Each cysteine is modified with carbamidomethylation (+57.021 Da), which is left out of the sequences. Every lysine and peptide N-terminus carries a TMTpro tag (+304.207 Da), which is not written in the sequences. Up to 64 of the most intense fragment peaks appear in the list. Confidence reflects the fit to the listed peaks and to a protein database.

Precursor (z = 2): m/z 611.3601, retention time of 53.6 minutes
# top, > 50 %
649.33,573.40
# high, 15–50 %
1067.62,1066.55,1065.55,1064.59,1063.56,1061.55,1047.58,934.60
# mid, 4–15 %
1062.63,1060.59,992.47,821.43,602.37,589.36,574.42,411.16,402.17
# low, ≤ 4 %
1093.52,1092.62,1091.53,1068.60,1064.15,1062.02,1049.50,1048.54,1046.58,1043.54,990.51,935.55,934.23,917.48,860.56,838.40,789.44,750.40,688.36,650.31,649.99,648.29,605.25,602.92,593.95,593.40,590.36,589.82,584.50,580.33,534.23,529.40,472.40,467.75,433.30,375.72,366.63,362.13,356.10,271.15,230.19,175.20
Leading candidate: GATDTALIR
Estimated confidence: very strong
Close rivals: none
PTMs: only the fixed ones | Elemental formula: C46[13C]7H93N13[15N]2O17 | Mass error: +0.6 ppm | Intensity explained: 48% | Bond coverage: 7 of 8 | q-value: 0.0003 | Organism: Streptomyces formicae
Interpreted peaks: y5 (573.40), y7 (789.44), y8 (860.56), b1 (362.13), b2 (433.30), b4 (649.33), b5 (750.40), b6 (821.43), b7 (934.60), b8 (1047.58), y2-NH3 (271.15), precursor-H2O++ (602.37), y5 iso1 (574.42), b7 iso1 (935.55), b8 iso1 (1048.54)

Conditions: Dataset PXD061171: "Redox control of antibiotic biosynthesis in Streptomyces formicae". Source organism: Streptomyces formicae. Sample conditions: material: whole-cell biomass; medium: SFM agar; time: 5 days growth. Proteolytic enzyme: trypsin. Instrument used: Orbitrap Eclipse. Fragmentation used: CID. Fragment tolerance: 0.5 m/z.